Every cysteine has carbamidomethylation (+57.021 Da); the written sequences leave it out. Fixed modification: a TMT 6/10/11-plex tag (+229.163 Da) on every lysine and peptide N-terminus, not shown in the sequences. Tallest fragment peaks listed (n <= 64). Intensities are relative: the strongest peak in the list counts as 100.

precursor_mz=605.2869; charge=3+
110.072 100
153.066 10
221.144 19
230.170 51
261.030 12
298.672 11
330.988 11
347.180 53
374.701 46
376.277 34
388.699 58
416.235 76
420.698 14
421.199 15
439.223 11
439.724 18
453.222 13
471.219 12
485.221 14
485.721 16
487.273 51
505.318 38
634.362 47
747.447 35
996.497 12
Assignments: 376.277: y1+, 505.318: y2+, 634.362: y3+, 747.447: y4+, 416.235: b2+, 487.273: b3+, 347.180: b5-H3PO4++, 420.698: b6-H3PO4++, 485.221: b7-H3PO4++, 110.072: immonium H, 230.170: tag ion, 421.199: b6-H3PO4++ isotope, 485.721: b7-H3PO4++ isotope
Top candidate: ADAHS[+79.9663]M[+15.9949]ELEEK [99%]
Explained intensity: 70% | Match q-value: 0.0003 | Species: Mus musculus | Precursor neutral mass: 1812.839 Da | Order not fixed by the main ion series: A1-D2, H4-E7

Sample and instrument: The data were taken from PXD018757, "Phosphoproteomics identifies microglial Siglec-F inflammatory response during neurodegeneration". The sample derives from Mus musculus. Experimental condition: method: TMT labelled, phosphopeptide enrichment, LC-MS/MS. The protease here was trypsin. Which fragmentation method? HCD.